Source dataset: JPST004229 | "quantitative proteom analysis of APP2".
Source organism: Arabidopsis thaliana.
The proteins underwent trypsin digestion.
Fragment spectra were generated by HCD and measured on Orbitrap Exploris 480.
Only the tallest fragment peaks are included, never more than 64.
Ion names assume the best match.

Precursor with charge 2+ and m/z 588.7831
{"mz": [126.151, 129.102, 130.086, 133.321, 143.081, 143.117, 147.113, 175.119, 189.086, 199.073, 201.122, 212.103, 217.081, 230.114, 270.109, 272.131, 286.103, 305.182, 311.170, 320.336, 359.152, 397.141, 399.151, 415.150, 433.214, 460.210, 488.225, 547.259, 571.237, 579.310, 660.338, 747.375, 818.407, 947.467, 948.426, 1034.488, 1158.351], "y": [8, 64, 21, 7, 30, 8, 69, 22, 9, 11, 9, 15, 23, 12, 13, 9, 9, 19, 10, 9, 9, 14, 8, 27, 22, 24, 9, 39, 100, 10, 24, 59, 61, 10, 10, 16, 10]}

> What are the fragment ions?
* 143.081 = b2
* 175.119 = y1
* 212.103 = b3-H2O
* 230.114 = b3
* 272.131 = y2-NH3
* 359.152 = b4
* 433.214 = y4
* 547.259 = y5
* 660.338 = y6
* 747.375 = y7
* 818.407 = y8
* 947.467 = y9
* 1034.488 = y10

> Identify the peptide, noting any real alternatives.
{"AASEASINGSNR": 0.99}

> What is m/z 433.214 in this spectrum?
The peak at m/z 433.214 belongs to y4, i.e. the last 4 residues (GSNR), charge 1+.

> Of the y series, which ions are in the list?
y1, y4, y5, y6, y7, y8, y9 and y10.

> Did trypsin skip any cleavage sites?
Missed sites: 0.

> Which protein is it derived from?
Uracil phosphoribosyltransferase, chloroplastic (UPP, Q9M336), residues 67 to 78 (not unique: other genes encoding it, 1).